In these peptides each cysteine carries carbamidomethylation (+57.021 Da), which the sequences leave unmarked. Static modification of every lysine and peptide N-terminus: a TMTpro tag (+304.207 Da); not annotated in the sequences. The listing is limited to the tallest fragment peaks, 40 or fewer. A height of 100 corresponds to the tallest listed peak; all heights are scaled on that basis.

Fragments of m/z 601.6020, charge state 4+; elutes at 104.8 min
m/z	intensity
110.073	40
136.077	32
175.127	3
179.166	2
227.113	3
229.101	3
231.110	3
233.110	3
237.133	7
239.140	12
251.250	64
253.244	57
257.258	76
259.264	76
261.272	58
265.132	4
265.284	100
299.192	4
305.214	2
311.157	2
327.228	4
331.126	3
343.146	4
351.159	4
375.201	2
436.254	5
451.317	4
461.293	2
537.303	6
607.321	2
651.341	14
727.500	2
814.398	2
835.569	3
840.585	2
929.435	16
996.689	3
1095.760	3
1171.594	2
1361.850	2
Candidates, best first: {"MTNYDIEHVIKK": "99%"}
Mods: only the fixed ones | Molecular formula: C90[13C]21H182N20[15N]6O29S | Error: -1.0 ppm | Cleavages seen: 9 of 11 | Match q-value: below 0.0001 | Precursor neutral mass: 2402.379 Da | Stretches of unproven order: E7-H8, I10-K11
Peak assignments: H immonium = 110.073, Y immonium = 136.077, b5 = 929.435, b3 = 651.341, b2 = 537.303, b1 = 436.254, y1 = 451.317, y4 = 1095.760, y3 = 996.689, cleaved tag = 305.214, y6 = 1361.850, b4 = 814.398

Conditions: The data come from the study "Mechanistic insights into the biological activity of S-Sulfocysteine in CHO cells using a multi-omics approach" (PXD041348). Sample origin: Cricetulus griseus. Experimental condition: run type: fraction series; strain: CHO-K1 GS; material: cells; extract: tryptic peptides, high pH reversed-phase fraction; fraction: fraction 3. Digest: trypsin. MS used: timsTOF Pro.